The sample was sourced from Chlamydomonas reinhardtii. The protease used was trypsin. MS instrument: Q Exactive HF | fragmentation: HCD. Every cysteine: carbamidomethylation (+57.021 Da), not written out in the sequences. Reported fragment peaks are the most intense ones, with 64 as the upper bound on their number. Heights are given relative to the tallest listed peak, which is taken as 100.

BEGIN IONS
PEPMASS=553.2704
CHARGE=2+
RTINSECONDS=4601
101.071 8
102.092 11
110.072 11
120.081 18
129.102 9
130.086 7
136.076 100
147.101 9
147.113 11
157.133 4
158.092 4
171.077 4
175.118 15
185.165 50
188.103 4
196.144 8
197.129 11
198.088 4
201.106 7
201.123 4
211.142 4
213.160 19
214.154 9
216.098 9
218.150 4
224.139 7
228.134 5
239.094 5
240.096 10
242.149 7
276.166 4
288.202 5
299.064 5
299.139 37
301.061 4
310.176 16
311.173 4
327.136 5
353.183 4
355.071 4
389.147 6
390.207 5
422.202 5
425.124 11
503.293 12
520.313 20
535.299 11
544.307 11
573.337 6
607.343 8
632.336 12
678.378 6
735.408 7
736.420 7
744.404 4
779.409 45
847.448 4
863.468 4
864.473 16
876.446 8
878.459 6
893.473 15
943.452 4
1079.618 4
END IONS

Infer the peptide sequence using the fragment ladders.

Precursor m/z = 553.2704, charge = 2+, neutral mass = 1104.526 Da.

The y series is read from the C-terminus and starts from water plus a proton (19.018):
y1 175.118: +156.100 = R
y2 276.166: +101.048 = T
y3 390.207: +114.041 = N
y4 503.293: +113.086 = L/I
y5 632.336: +129.043 = E
y6 779.409: +147.073 = F
From the last y ion to the whole peptide (MH+): 326.12 = tentatively Y + Y

That gives [326.12 Da]FELNTR; these steps do not settle the rest. L stands for leucine or isoleucine, which have the same mass.

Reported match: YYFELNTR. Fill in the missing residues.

- YY: calculated 326.127, observed 326.12
Total: 1104.524 Da calculated, 1104.526 Da from the precursor.

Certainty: 99%
Peak annotations: 120.081 -> imm F | 136.076 -> imm Y | 158.092 -> y1-NH3 | 175.118 -> y1 | 276.166 -> y2 | 299.139 -> a2 | 327.136 -> b2 | 390.207 -> y3 | 503.293 -> y4 | 632.336 -> y5 | 779.409 -> y6